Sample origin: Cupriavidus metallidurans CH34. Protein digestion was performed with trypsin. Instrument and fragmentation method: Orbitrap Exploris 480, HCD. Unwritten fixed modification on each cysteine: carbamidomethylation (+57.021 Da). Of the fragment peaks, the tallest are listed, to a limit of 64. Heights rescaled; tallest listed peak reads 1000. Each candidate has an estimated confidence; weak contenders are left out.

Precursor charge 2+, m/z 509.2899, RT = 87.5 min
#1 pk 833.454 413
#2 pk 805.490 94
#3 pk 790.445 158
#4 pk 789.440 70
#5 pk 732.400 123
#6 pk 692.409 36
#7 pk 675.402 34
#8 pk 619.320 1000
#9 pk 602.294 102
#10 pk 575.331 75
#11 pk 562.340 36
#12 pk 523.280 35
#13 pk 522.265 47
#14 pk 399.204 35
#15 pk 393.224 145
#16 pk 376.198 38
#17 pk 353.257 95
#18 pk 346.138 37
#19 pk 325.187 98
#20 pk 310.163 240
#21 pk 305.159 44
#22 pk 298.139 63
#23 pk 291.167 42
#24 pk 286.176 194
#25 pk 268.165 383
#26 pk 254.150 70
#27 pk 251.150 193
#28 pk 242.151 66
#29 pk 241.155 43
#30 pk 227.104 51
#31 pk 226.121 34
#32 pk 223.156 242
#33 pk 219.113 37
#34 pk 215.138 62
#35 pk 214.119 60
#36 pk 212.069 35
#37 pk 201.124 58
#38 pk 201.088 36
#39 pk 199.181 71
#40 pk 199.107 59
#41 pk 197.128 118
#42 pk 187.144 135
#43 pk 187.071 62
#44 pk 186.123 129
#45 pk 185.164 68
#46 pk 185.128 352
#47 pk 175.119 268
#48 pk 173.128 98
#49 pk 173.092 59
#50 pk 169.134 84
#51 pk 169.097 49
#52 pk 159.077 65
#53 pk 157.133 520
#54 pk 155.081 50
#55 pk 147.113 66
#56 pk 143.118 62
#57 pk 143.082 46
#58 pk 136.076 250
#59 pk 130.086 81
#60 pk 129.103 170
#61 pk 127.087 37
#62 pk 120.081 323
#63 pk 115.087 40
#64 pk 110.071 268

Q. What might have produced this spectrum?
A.
* ALTLPEAFR: near certain, 99%

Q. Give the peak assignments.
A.
mz,ion
175.119,y1
393.224,y3
522.265,y4
619.320,y5
310.163,y5++
732.400,y6
833.454,y7
185.128,b2
286.176,b3
305.159,y2-NH3
376.198,y3-NH3
602.294,y5-NH3
268.165,b3-H2O
157.133,a2
173.092,int. EA-CO
187.144,int. LT-CO
197.128,int. LT-H2O
199.107,int. PE-CO
201.088,int. EA
215.138,int. LT
219.113,int. AF
227.104,int. PE
298.139,int. PEA
120.081,Imm-F

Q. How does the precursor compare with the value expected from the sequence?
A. The deviation from the calculated m/z of 509.2900 is -0.2 ppm.

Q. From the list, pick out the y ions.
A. y1, y3, y4, y5, y6 and y7.

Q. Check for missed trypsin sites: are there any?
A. None present.

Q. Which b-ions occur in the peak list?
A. b2 and b3.